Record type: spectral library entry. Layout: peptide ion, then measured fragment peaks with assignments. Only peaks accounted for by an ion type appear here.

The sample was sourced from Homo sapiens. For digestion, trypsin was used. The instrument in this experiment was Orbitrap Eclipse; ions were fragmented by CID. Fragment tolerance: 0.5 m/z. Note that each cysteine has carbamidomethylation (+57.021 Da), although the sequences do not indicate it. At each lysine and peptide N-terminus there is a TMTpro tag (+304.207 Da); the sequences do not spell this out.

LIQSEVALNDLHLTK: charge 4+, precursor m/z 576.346
664.92 | 100% y(9)++
629.52 | 62% y(8)++
487.85 | 61% b(6)++
523.42 | 59% b(7)++
714.58 | 45% y(10)++
822.65 | 20% y(12)++
665.58 | 19% y(3)
875.73 | 18% b(5)
531.50 | 17% b(2)
659.49 | 16% b(3)
451.40 | 15% y(1)
401.88 | 9% y(4)++
418.38 | 9% b(1)
779.01 | 8% y(11)++
552.41 | 8% y(2)
532.37 | 5% b(2) M+1
746.66 | 4% b(4)
452.28 | 3% y(1) M+1
660.53 | 3% b(3) M+1
Reliability: 0.99

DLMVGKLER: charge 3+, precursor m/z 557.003
625.55 | 100% y(8)++
748.12 | 69% b(8)++
420.36 | 43% b(1)
627.03 | 25% b(6)++
683.60 | 13% b(7)++
664.49 | 13% b(3)
533.44 | 8% b(2)
175.18 | 7% y(1)
763.58 | 5% b(4)
906.63 | 4% y(5)
Reliability: 0.99

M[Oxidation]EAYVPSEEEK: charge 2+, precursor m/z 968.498
1022.80 | 100% y(6)
914.55 | 57% b(5)
815.53 | 31% b(4)
1121.82 | 27% y(7)
1356.83 | 21% b(9)
451.34 | 13% y(1)
1284.95 | 11% y(8)
652.45 | 10% b(3)
709.60 | 8% y(3)
1355.95 | 7% y(9)
581.36 | 7% b(2)
838.72 | 6% y(4)
Reliability: 0.99

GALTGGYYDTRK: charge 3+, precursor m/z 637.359
354.80 | 100% y(3)++
1202.85 | 63% b(9)
619.47 | 26% a(4)
739.59 | 23% y(10)++
451.38 | 19% y(1)
604.03 | 11% y(7)++
708.63 | 9% y(3)
761.61 | 9% b(6)
590.54 | 9% y(2)-NH3
452.37 | 7% y(1) M+1
924.66 | 6% b(7)
546.49 | 6% b(3)
806.64 | 6% y(4)-NH3
1203.87 | 5% b(9) M+1
682.93 | 5% y(9)++
775.08 | 4% y(11)++
647.52 | 4% b(4)
433.38 | 4% b(2)
691.53 | 3% y(3)-NH3
362.26 | 3% b(1)
1365.02 | 3% y(9)
1087.81 | 3% b(8)
591.55 | 3% y(2)-NH3 M+1
Reliability: 0.99

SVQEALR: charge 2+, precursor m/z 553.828
544.84 | 100% precursor-H2O++
748.52 | 64% b(4)
359.35 | 43% y(3)
819.66 | 43% b(5)
932.59 | 32% b(6)
491.42 | 24% b(2)
619.46 | 22% b(3)
175.10 | 18% y(1)
715.61 | 11% y(6)
342.21 | 7% y(3)-NH3
802.56 | 7% b(5)-NH3
271.30 | 5% y(2)-NH3
Reliability: 0.95